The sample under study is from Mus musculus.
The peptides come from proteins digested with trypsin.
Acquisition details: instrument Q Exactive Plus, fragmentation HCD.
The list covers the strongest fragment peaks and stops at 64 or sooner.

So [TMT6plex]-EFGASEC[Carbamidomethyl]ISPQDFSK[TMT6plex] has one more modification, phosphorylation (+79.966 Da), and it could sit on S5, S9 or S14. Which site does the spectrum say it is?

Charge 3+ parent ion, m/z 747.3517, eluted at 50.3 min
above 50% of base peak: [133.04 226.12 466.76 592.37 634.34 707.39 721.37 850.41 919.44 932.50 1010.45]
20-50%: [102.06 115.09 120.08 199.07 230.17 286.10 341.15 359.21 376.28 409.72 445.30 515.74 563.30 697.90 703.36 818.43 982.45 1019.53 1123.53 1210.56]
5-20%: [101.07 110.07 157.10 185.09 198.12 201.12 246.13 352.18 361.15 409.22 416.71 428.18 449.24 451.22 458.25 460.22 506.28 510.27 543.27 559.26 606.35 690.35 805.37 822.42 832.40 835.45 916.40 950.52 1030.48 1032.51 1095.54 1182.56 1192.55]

The site of modification is S14; the peptide is [TMT6plex]-EFGASEC[Carbamidomethyl]ISPQDFS[Phospho]K[TMT6plex]. Take y6++ at 515.74, y6 at 1030.48 and b9 at 1210.56: this evidence fits S14 and not S9. The observation of b5 at 721.37, b6 at 850.41 and b7 at 1010.45 is consistent with S14 and inconsistent with S5.

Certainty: very high
What each peak is:
101.07  immonium Q
102.06  immonium E
120.08  immonium F
133.04  immonium C(cam)
157.10  int(SP-CO)
185.09  int(SP)
198.12  int(PQ-CO)
201.12  int(IS)
226.12  int(PQ)
230.17  intact tag
341.15  int(PQD)
359.21  b1
361.15  int(C[Carbamidomethyl]IS)
376.28  y1
428.18  int(SPQD)
445.30  y2-H3PO4
466.76  y6-H3PO4++
506.28  b2
510.27  y7-H3PO4++
515.74  y6++
543.27  y2
559.26  y7++
563.30  b3
592.37  y3-H3PO4
634.34  b4
690.35  y3
703.36  b5-H2O
707.39  y4-H3PO4
721.37  b5
805.37  y4
822.42  a6
832.40  b6-H2O
835.45  y5-H3PO4
850.41  b6
916.40  y5-NH3
932.50  y6-H3PO4
982.45  a7
1010.45  b7
1019.53  y7-H3PO4
1030.48  y6
1095.54  a8
1123.53  b8
1182.56  a9
1192.55  b9-H2O
1210.56  b9